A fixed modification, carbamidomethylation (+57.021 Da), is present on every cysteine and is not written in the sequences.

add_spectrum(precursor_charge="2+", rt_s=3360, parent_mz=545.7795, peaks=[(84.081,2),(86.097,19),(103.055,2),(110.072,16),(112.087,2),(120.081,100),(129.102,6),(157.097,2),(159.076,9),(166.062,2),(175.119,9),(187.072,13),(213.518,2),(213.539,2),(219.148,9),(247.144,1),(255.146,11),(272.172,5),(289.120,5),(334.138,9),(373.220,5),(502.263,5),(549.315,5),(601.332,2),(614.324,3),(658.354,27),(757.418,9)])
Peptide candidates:
  DAFVGVETPR [99%]
Mods: none
Formula: C48H75N13O16
Calculated monoisotopic mass: 1089.5455 Da
Explained intensity: 80%
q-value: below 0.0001
Measured neutral mass: 1089.544 Da
Order taken from the database: D1-A2
Fragment ions: {"Imm-R-17": 112.087, "Imm-F": 120.081, "internal VG-28": 129.102, "internal VG": 157.097, "a2": 159.076, "y1": 175.119, "b2": 187.072, "internal FV-28": 219.148, "internal FV": 247.144, "y2-17": 255.146, "y2": 272.172, "b3": 334.138, "y3": 373.220, "y4": 502.263, "y5": 601.332, "y6": 658.354, "y7": 757.418}

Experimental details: Species sampled: Microbacterium sp. LEw-1055. Shotgun proteomics of the bacterium Microbacterium lemovicicum Viu22 exposed to 10 µM uranyl nitrate versus an untreated control, sampled at 30 min, 4 h and 24 h. Proteins were identified against a database derived from the strain's complete genome. Sample details: strain: Viu22. Enzymatic digestion was performed using trypsin. Spectra from Q Exactive HF.